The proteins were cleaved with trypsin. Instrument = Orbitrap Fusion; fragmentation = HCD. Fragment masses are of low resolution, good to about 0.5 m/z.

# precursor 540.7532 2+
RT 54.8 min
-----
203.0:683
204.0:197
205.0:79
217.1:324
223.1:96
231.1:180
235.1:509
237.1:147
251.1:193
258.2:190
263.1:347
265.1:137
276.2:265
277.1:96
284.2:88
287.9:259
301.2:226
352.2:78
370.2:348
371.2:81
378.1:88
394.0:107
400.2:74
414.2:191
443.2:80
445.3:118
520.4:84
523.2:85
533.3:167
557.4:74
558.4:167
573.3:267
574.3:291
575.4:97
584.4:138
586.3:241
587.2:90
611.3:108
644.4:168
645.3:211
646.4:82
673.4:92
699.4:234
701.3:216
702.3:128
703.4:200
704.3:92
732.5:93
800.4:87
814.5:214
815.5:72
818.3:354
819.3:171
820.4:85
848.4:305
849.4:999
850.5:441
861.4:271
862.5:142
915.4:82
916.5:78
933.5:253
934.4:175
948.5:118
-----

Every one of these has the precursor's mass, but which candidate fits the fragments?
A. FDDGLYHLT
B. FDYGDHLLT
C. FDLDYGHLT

Candidate A, FDDGLYHLT.

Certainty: 0.99
Identified fragments: 235.1 a2, 818.3 y7, 370.2 y3, 263.1 b2, 848.4 b7, 933.5 y8, 703.4 y6, 934.4 y8+i, 819.3 y7+i, 533.3 y4, 704.3 y6+i, 378.1 b3, 800.4 y7-18, 915.4 y8-18, 646.4 y5, 371.2 y3+i